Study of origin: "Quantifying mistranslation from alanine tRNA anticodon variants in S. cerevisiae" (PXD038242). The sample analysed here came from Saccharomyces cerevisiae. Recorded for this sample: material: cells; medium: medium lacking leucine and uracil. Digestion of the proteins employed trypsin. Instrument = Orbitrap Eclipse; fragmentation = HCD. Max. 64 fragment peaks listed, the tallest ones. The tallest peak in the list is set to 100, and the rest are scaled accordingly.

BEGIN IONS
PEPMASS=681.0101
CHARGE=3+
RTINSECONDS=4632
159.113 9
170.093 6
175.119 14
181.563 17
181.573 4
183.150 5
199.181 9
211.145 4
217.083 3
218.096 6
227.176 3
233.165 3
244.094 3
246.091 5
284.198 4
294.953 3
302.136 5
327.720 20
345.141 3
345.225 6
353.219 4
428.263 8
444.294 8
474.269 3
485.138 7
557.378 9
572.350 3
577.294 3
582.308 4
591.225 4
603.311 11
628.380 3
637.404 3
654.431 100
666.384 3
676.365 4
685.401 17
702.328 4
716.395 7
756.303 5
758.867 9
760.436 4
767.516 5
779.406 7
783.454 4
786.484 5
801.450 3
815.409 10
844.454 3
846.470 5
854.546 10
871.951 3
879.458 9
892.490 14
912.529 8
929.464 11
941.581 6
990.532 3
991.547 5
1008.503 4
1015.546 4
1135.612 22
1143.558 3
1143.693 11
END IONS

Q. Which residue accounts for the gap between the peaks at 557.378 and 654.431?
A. Measured gap 97.053 versus residue mass 97.053: a match to proline (P).

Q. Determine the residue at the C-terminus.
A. R = arginine.

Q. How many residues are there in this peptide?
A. It contains 17 residues.

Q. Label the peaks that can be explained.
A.
* 175.12 = y1
* 218.10 = a2
* 246.09 = b2
* 327.72 = y5++
* 345.14 = internal TDQ
* 345.23 = y2
* 444.29 = y3
* 557.38 = y4
* 591.23 = b5-H2O
* 637.40 = y5-NH3
* 654.43 = y5
* 756.30 = b6
* 767.52 = y6
* 854.55 = y7
* 941.58 = y8

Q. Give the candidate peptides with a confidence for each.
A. NMDTFFTDQSSIPLVK[Acetyl]R
Match probability: 0.99
Runners-up: none found

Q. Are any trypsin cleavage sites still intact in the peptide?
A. No missed cleavages.

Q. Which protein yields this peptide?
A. Nucleoporin NUP159 (NUP159, P40477), residues 1234 to 1250.

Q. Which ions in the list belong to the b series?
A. b2 and b6.